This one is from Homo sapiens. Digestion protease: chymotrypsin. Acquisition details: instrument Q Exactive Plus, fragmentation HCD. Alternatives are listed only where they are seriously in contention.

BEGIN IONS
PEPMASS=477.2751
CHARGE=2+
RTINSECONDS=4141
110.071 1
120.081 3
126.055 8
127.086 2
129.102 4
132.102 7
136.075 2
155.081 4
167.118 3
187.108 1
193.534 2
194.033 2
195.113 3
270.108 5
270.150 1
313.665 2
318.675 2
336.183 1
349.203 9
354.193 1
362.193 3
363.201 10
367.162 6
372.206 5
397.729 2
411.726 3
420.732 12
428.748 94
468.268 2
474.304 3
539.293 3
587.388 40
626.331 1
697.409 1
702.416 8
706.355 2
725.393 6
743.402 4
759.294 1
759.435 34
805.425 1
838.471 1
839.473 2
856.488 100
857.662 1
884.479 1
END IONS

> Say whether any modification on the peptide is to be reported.
No, there is none to report.

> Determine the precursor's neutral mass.
Take the m/z, subtract 1.00728, multiply what remains by 2, and you get 952.536 Da.

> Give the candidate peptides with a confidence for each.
{"PPGDLRSVL": 0.99}

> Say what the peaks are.
PG-CO internal (127.09), y1 (132.10), PG internal (155.08), a2 (167.12), SV internal (187.11), b2 (195.11), PGD internal (270.11), b6 2+ (318.68), b7 2+ (362.19), b4 (367.16), b8 2+ (411.73), y8 2+ (428.75), parent-H2O 2+ (468.27), y4 (474.30), PGDLR internal (539.29), y5 (587.39), y6 (702.42), b7-NH3 (706.36), y7 (759.44), b8-NH3 (805.43), y8-H2O (838.47), y8 (856.49)

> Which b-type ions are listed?
b2, b4, b6, b7 and b8.

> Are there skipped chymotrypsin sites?
The enzyme failed to cut after L5, giving a count of 1.

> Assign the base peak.
The identity of the m/z 856.488 peak is y8: the last 8 residues (PGDLRSVL), charge 1+.

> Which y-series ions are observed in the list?
y1, y4, y5, y6, y7 and y8.